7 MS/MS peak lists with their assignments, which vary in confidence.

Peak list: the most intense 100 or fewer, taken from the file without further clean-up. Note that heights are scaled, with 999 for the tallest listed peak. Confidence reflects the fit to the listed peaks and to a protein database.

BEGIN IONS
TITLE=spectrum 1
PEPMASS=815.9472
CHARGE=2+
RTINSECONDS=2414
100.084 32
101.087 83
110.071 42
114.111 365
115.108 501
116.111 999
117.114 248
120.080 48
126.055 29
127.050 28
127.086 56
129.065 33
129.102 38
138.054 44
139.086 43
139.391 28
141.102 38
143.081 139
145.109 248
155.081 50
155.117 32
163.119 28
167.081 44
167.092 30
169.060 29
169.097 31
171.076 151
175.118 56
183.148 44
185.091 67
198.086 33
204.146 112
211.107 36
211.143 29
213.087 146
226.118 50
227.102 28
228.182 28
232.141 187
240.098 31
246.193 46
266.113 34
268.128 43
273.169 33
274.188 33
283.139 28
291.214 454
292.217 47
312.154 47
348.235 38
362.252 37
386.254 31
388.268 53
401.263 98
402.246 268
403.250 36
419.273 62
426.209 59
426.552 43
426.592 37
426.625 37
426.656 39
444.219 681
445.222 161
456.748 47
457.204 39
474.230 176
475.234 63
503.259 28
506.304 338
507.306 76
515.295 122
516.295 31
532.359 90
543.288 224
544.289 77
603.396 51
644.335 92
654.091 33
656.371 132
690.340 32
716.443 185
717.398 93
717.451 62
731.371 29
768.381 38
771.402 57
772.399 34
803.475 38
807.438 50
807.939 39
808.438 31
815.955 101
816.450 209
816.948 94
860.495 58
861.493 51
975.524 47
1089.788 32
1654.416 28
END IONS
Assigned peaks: 114.11: reporter, 115.11: reporter, 116.11: reporter, 117.11: reporter, 145.11: tag ion, 167.08: internal SP-H2O, 183.15: internal PI-CO, 185.09: internal SP, 204.15: a1, 211.14: internal PI, 213.09: internal PD, 232.14: b1, 274.19: y1-NH3, 291.21: y1, 292.22: y1 iso1, 312.15: internal PDV, 401.26: y2-H2O, 419.27: y2, 426.21: b3-H2O, 444.22: b3, 445.22: b3 iso1, 506.30: y3, 507.31: y3 iso1, 515.30: a4, 516.30: a4 iso1, 543.29: b4, 544.29: b4 iso1, 656.37: b5, 716.44: y5, 717.45: y5 iso1, 771.40: b6, 772.40: b6 iso1, 803.48: y6, 807.44: prec-NH3(2+), 807.94: prec-NH3(2+) iso1, 808.44: prec-NH3(2+) iso2, 860.50: y7, 861.49: y7 iso1, 975.52: y8
What it could be: {"(+144.10)-SPDVIN(+0.98)GSPISQK(+144.10)": 0.99}
Modified residues: an iTRAQ 4-plex tag on the N-terminus, deamidation on N6 and an iTRAQ 4-plex tag on K13 | Share of listed intensity explained: 65% | Species: Homo sapiens

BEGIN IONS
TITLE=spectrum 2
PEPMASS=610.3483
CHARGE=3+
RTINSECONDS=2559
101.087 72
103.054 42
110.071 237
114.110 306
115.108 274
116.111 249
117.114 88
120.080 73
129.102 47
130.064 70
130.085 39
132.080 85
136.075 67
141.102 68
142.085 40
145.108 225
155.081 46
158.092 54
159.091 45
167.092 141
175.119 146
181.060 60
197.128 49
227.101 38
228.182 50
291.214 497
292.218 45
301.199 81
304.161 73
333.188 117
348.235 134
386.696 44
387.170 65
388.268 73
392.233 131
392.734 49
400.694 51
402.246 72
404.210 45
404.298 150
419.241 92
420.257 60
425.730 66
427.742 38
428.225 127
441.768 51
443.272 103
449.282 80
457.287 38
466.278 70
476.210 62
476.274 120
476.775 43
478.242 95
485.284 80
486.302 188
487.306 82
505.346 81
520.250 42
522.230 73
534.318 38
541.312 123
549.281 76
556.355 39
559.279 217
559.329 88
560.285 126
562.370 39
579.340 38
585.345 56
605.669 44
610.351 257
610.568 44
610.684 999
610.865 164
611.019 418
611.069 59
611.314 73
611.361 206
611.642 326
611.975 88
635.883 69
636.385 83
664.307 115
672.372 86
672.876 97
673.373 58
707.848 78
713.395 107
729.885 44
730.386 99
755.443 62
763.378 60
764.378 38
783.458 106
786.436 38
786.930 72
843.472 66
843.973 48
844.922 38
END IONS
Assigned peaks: 114.11: reporter, 115.11: reporter, 116.11: reporter, 117.11: reporter, 145.11: tag ion, 158.09: y1-NH3, 175.12: y1, 333.19: y3, 486.30: b3, 487.31: b3 iso1, 559.28: y5, 560.29: y5 iso1, 579.34: y9(2+), 610.35: prec(3+), 635.88: b8(2+), 636.39: b8(2+) iso1, 672.37: b4, 673.37: b4 iso1, 729.89: y11(2+), 786.44: y12(2+)
What it could be: {"(+144.10)-IIDE(+57.02)LNVK(+144.10)PEGTR": 0.40}

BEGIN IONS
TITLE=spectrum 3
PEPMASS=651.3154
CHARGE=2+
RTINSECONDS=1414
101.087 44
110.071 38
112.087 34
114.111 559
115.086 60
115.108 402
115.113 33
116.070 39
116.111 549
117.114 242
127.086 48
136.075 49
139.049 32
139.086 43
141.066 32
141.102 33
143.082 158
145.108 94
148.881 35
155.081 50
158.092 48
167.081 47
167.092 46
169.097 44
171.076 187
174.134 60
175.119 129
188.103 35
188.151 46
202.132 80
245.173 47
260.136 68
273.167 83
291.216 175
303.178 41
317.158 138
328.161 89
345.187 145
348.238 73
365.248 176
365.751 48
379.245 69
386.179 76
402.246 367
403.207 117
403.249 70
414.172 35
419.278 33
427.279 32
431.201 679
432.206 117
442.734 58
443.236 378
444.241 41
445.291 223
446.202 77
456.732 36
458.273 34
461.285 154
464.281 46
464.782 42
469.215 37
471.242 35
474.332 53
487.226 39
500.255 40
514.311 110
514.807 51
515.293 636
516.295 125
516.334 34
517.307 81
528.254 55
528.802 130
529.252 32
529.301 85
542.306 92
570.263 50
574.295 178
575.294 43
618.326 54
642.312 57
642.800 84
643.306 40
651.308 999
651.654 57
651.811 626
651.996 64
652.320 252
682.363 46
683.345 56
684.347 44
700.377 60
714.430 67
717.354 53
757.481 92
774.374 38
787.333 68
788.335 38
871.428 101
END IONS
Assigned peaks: 112.09: imm. R-NH3, 114.11: reporter, 115.11: reporter, 115.11: reporter, 116.11: reporter, 117.11: reporter, 145.11: tag ion, 158.09: y1-NH3, 175.12: y1, 260.14: b1, 317.16: b2, 328.16: y3-NH3, 345.19: y3, 403.21: a3, 414.17: b3-NH3, 431.20: b3, 432.21: b3 iso1, 458.27: y4, 500.26: a4, 515.29: y5, 516.30: y5 iso1, 528.25: b4, 529.25: b4 iso1, 642.31: prec-H2O(2+), 642.80: prec-NH3(2+), 643.31: prec-NH3(2+) iso1, 717.35: y7, 774.37: y8, 787.33: b7, 788.34: b7 iso1, 871.43: y9
What it could be: {"(+144.10)-DGNPGSDGLP(+15.99)GR": 0.75}

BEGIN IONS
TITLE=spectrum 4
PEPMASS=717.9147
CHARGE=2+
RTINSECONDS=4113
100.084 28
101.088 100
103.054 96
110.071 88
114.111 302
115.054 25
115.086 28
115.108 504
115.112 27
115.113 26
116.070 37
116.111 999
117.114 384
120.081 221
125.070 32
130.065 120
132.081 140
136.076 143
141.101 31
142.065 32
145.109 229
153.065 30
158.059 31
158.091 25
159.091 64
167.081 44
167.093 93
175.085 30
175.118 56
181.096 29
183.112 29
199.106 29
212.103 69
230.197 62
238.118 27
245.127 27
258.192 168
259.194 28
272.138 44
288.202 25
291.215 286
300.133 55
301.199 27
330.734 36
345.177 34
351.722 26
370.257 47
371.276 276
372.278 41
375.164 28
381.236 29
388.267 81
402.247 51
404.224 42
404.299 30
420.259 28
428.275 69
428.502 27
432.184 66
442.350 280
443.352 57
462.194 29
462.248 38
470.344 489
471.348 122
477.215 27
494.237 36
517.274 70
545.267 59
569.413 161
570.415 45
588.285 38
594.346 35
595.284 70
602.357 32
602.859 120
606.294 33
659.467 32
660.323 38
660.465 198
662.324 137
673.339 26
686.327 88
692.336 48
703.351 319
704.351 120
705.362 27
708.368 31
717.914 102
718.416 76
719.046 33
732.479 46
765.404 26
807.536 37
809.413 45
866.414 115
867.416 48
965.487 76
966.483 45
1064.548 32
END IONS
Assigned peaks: 114.11: reporter, 115.11: reporter, 115.11: reporter, 115.11: reporter, 116.11: reporter, 117.11: reporter, 136.08: imm. Y, 145.11: tag ion, 158.09: y1-NH3, 159.09: imm. W, 175.12: y1, 230.20: a1, 258.19: b1, 259.19: b1 iso1, 371.28: b2, 372.28: b2 iso1, 404.22: y3, 442.35: a3, 443.35: a3 iso1, 470.34: b3, 471.35: b3 iso1, 569.41: b4, 570.42: b4 iso1, 686.33: y5-NH3, 703.35: y5, 704.35: y5 iso1, 717.91: prec(2+), 718.42: prec(2+) iso1, 732.48: b5, 866.41: y6, 867.42: y6 iso1, 965.49: y7, 966.48: y7 iso1, 1064.55: y8
What it could be: {"(+144.10)-LLVVYP(+15.99)WTQR": 0.45, "(+144.10)-LLVVYPW(+15.99)TQR": 0.30}
Same sequence; the site is what is uncertain.

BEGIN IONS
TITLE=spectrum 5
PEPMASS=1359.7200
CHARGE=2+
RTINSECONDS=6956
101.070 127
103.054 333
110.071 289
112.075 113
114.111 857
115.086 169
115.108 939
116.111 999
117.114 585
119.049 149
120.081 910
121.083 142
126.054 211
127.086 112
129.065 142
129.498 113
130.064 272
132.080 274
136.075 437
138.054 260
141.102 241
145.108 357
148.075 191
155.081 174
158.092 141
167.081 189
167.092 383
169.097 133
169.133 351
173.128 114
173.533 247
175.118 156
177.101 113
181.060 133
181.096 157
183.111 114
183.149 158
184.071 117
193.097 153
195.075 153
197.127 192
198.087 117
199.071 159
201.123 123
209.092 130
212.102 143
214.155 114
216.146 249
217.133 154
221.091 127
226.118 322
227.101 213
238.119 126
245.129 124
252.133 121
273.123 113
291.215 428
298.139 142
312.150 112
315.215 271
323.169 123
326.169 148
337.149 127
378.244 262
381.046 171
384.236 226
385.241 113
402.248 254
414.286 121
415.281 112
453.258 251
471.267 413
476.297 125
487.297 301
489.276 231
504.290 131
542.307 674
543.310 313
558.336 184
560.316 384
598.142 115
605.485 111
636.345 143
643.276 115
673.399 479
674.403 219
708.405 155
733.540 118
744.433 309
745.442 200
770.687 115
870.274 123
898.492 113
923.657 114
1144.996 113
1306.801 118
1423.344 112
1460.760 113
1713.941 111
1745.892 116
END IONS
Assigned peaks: 101.07: imm. Q, 114.11: reporter, 115.11: reporter, 116.11: reporter, 117.11: reporter, 136.08: imm. Y, 145.11: tag ion, 158.09: y1-NH3, 175.12: y1, 216.15: b1, 315.22: b2, 384.24: b3-H2O, 385.24: b3-H2O iso1, 402.25: b3, 471.27: b4-H2O, 487.30: y5, 489.28: b4, 542.31: b5-H2O, 543.31: b5-H2O iso1, 558.34: y6, 560.32: b5, 673.40: b6, 674.40: b6 iso1, 744.43: b7, 745.44: b7 iso1
What it could be: {"(+144.10)-AVSSAIAQLLGEVAQGNENYAGIAAR isolated at M+1": 0.85}
Modified residues: an iTRAQ 4-plex tag on the N-terminus | Share of listed intensity explained: 42% | Species: Homo sapiens

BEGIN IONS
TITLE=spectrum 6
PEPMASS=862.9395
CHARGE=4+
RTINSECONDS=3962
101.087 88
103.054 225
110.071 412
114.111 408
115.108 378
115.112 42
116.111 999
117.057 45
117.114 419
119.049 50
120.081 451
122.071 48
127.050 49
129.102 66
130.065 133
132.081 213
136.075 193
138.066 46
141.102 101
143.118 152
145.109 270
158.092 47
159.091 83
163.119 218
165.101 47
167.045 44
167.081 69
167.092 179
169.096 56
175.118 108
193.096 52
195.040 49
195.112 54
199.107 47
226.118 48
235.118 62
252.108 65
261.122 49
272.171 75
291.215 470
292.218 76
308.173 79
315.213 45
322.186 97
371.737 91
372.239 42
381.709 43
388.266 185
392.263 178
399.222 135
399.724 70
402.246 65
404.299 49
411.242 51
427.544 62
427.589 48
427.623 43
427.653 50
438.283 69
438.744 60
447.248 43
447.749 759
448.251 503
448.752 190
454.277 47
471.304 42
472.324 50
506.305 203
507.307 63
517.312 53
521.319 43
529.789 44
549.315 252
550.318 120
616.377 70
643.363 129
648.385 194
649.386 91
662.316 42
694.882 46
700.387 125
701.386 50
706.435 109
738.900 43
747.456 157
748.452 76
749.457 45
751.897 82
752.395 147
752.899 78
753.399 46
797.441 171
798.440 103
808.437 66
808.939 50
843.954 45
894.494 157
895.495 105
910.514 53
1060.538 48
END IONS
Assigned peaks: 110.07: imm. H, 114.11: reporter, 115.11: reporter, 115.11: reporter, 116.11: reporter, 117.11: reporter, 120.08: imm. F, 136.08: imm. Y, 145.11: tag ion, 195.11: internal PP, 252.11: internal HN, 291.22: y1, 292.22: y1 iso1, 308.17: b1, 322.19: y4(2+), 392.26: y2, 399.22: y6(2+), 399.72: y6(2+) iso1, 438.74: y7-H2O(2+), 447.75: y7(2+), 448.25: y7(2+) iso1, 448.75: y7(2+) iso2, 506.31: y3, 507.31: y3 iso1, 521.32: a3, 549.32: b3, 550.32: b3 iso1, 643.36: y4, 648.39: b4, 649.39: b4 iso1, 694.88: b10(2+), 700.39: y5, 701.39: y5 iso1, 747.46: b5, 751.90: b11(2+), 752.40: b11(2+) iso1, 752.90: b11(2+) iso2, 753.40: b11(2+) iso3, 797.44: y6, 798.44: y6 iso1, 808.44: b12(2+), 808.94: b12(2+) iso1, 894.49: y7, 895.50: y7 iso1, 910.51: b6
What it could be: {"(+144.10)-YIQVVYLHNNNISVVGSSDFC(+57.02)PPGHNTK(+144.10) isolated at M+1": 0.99}
Modified residues: an iTRAQ 4-plex tag on the N-terminus, carbamidomethylation on C21 and an iTRAQ 4-plex tag on K28 | Share of listed intensity explained: 69% | Species: Homo sapiens

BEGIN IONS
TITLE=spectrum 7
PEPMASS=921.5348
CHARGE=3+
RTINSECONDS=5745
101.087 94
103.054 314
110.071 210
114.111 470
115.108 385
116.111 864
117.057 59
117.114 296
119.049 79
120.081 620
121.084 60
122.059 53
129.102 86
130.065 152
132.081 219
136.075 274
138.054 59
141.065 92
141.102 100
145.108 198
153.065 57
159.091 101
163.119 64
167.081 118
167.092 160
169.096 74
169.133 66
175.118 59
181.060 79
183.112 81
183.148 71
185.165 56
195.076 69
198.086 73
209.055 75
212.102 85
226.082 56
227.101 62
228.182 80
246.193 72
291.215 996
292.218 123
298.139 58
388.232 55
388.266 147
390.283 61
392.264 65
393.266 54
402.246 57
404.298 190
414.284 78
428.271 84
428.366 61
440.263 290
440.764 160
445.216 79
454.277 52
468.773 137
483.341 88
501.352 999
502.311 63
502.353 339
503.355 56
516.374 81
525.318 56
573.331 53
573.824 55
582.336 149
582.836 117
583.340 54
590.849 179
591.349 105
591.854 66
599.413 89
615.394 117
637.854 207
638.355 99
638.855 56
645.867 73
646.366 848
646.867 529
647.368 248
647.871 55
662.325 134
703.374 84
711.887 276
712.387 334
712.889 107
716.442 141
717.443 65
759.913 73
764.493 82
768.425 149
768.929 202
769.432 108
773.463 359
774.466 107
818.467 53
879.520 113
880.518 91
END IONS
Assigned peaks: 114.11: reporter, 115.11: reporter, 116.11: reporter, 117.11: reporter, 120.08: imm. F, 121.08: imm. F iso1, 145.11: tag ion, 212.10: internal NP, 291.22: y1, 292.22: y1 iso1, 404.30: y2, 440.26: b5(2+), 440.76: b5(2+) iso1, 468.77: b6(2+), 483.34: y3-H2O, 501.35: y3, 502.35: y3 iso1, 503.36: y3 iso2, 516.37: b2, 525.32: b7(2+), 573.33: b8-H2O(2+), 573.82: b8-NH3(2+), 582.34: b8(2+), 582.84: b8(2+) iso1, 583.34: b8(2+) iso2, 599.41: b3-H2O, 615.39: y4, 637.85: b9-NH3(2+), 638.36: b9-NH3(2+) iso1, 638.86: b9-NH3(2+) iso2, 646.37: b9(2+), 646.87: b9(2+) iso1, 647.37: b9(2+) iso2, 647.87: b9(2+) iso3, 703.37: b10-NH3(2+), 711.89: b10(2+), 712.39: b10(2+) iso1, 712.89: b10(2+) iso2, 716.44: y5, 717.44: y5 iso1, 759.91: b11-NH3(2+), 764.49: b4, 768.43: b11(2+), 768.93: b11(2+) iso1, 769.43: b11(2+) iso2, 773.46: y6, 774.47: y6 iso1, 879.52: b5, 880.52: b5 iso1
What it could be: {"(+144.10)-K(+144.10)VTFN(+0.98)GLNQMIVIELGTNPLK(+144.10)": 0.99}
Modified residues: an iTRAQ 4-plex tag on the N-terminus, an iTRAQ 4-plex tag on K1, deamidation on N5 and an iTRAQ 4-plex tag on K21 | Share of listed intensity explained: 71% | Species: Homo sapiens

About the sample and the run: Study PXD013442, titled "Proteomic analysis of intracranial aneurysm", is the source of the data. Material from Homo sapiens was analysed. Pooled tissue disrupted in liquid nitrogen, lysed in 0.5% SDS/100 mM TEAB, BCA assay; serum pooled and depleted with MARS-14 column; iTRAQ labelling; LC-MS/MS on LTQ Orbitrap. Proteolysis was carried out with trypsin. Spectra from LTQ Orbitrap, fragmentation method HCD.